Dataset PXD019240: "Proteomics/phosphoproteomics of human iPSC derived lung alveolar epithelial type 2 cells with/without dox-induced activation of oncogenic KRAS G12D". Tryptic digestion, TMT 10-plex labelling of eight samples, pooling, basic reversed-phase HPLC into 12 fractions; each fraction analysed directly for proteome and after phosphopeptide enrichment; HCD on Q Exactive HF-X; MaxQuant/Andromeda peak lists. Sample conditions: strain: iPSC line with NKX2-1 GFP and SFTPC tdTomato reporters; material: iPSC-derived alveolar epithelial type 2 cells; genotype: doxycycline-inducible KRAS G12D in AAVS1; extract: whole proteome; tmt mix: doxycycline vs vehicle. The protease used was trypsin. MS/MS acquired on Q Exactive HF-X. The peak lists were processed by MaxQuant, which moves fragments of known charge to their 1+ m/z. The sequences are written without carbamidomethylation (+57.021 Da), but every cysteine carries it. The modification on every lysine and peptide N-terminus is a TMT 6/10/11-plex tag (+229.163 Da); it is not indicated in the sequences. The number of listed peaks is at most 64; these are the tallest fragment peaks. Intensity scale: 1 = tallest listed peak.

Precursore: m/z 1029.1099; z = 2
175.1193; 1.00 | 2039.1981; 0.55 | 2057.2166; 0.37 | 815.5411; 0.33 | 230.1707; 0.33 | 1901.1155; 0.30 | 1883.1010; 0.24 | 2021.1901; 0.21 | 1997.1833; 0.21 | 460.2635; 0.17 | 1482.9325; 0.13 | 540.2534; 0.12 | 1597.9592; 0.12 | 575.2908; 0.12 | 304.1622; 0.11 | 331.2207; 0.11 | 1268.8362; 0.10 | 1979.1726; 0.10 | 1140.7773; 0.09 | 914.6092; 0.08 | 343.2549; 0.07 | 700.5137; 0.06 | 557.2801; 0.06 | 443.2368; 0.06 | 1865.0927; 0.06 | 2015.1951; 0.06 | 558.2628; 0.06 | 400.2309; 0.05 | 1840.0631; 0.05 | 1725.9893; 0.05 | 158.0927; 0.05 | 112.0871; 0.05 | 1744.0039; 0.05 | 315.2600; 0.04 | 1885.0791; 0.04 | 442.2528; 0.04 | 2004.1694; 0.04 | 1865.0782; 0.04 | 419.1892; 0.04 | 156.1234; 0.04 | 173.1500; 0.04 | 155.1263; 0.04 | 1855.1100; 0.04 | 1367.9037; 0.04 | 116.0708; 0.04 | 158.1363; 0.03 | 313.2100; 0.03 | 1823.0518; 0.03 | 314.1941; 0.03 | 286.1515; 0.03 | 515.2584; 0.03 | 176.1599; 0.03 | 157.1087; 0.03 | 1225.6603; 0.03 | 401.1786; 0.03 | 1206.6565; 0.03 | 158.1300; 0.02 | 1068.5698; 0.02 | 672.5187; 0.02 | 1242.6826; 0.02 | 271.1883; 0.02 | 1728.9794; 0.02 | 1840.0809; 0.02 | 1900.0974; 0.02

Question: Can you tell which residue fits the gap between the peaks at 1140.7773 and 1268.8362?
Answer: Gap 128.0589: glutamine (Q), residue mass 128.0586.

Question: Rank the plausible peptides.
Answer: LKDVLLQVDDERR [99%]

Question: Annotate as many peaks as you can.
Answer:
112.0871 immonium R-NH3
157.1087 y1-H2O
158.0927 y1-NH3
175.1193 y1
230.1707 tag ion
286.1515 internal ER
313.2100 y2-H2O
314.1941 y2-NH3
315.2600 a1
331.2207 y2
343.2549 b1
401.1786 internal DER
442.2528 y3-H2O
443.2368 y3-NH3
460.2635 y3
557.2801 y4-H2O
558.2628 y4-NH3
575.2908 y4
672.5187 a2
700.5137 b2
815.5411 b3
914.6092 b4
1140.7773 b6
1225.6603 y10-NH3
1242.6826 y10
1268.8362 b7
1367.9037 b8
1482.9325 b9
1597.9592 b10
1855.1100 a12
1865.0927 b12-H2O
1883.1010 b12
2057.2166 prec